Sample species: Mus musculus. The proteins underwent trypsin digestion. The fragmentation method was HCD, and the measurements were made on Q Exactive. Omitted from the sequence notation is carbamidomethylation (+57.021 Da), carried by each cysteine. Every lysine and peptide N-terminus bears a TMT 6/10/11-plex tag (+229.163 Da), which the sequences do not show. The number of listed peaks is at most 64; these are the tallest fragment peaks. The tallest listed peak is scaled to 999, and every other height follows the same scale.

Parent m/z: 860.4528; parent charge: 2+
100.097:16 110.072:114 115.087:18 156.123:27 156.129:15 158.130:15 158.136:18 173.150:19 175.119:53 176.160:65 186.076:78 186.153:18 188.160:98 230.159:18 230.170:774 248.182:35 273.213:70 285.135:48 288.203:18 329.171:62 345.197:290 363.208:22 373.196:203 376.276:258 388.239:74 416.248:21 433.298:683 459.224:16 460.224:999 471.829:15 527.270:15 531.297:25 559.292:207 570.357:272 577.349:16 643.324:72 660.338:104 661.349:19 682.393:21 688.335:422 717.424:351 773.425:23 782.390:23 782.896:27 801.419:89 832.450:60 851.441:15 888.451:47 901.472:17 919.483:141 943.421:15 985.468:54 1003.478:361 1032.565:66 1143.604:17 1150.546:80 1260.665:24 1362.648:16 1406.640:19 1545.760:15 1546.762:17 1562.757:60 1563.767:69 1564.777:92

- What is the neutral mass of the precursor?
  Neutral mass: 1718.891 Da; formula: (m/z − 1.00728) × 2.

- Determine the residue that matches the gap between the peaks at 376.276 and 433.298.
  For a gap of 57.022, the match is glycine (G), with residue mass 57.021.

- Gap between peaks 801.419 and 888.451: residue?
  Peak-to-peak difference 87.032; matches serine (S), residue mass 87.032.

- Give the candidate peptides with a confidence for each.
    DDVELSDFHGK [0.99]

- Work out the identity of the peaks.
  110.072 imm(H) | 230.170 intact tag | 285.135 FH internal | 345.197 b1 | 376.276 y1 | 433.298 y2 | 460.224 b2 | 531.297 a3 | 559.292 b3 | 570.357 y3 | 660.338 a4 | 688.335 b4 | 717.424 y4 | 773.425 a5 | 801.419 b5 | 832.450 y5 | 851.441 prec-H2O^2 | 888.451 b6 | 901.472 y6-H2O | 919.483 y6 | 985.468 b7-H2O | 1003.478 b7 | 1032.565 y7 | 1143.604 y8-H2O | 1150.546 b8

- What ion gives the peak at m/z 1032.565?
  The signal at m/z 1032.565 corresponds to y7, namely the last 7 residues (LSDFHGK), charge 1+.

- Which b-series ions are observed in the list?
  b1, b2, b3, b4, b5, b6, b7 and b8.